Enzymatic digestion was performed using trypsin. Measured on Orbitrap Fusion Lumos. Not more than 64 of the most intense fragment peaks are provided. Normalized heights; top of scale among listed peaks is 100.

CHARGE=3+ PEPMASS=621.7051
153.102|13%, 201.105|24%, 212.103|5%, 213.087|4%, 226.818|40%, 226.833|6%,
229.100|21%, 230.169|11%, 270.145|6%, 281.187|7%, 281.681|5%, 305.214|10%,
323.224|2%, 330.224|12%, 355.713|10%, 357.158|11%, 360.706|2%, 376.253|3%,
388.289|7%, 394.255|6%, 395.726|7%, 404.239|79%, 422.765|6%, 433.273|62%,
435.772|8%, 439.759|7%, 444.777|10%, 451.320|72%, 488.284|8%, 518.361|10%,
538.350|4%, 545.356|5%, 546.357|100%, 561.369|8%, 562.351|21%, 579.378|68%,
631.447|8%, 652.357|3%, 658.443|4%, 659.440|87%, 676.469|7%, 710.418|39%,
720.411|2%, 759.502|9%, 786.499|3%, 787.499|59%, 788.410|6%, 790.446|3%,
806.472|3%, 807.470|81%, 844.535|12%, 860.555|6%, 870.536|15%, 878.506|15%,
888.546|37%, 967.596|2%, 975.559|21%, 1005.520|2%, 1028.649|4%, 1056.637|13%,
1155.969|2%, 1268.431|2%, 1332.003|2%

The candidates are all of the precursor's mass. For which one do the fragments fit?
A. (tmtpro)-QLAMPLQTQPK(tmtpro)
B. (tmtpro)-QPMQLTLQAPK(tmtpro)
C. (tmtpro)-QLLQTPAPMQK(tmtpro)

Candidate C: (tmtpro)-QLLQTPAPMQK(tmtpro).

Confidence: confident, 99%
Peak labels: b2 546.357, b3 659.440, y4 807.470, y4(2+) 404.239, y1 451.320, y2 579.378, b1 433.273, b4 787.499, y3 710.418, b5 888.546, internal PM-CO 201.105, y2-NH3 562.351, y6 975.559, internal PM 229.100, b5-H2O 870.536, y5 878.506, b7 1056.637, internal PMQ 357.158, whole tag 305.214, y3(2+) 355.713, a2 518.361, a4 759.502, y6(2+) 488.284, a3 631.447, y2-H2O 561.369, y4-NH3(2+) 395.726, y5(2+) 439.759, a5 860.555, internal TPA 270.145, y2-NH3(2+) 281.681, y4-NH3 790.446, b6-H2O 967.596